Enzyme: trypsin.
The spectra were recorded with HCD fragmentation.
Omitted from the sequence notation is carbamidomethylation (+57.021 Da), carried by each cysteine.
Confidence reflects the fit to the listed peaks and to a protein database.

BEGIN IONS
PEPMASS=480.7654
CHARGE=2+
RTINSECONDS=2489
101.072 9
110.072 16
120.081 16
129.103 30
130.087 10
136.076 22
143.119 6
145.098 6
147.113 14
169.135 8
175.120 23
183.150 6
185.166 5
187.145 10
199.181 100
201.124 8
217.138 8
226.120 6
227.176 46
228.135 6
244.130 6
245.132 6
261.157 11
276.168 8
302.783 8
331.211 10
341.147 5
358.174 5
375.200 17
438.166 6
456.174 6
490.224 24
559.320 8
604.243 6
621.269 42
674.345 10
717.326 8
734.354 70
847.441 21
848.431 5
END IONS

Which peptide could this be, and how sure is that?
ILLMDNNK
Est. probability: 0.99
Alternatives: nothing close

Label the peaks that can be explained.
199.18: a2
734.35: y6
227.18: b2
621.27: y5
129.10: y1-H2O
490.22: y4
847.44: y7
375.20: y3
147.11: y1
261.16: y2
130.09: y1-NH3
717.33: y6-NH3
217.14: int LM-CO
245.13: int LM
244.13: y2-NH3
604.24: y5-NH3
358.17: y3-NH3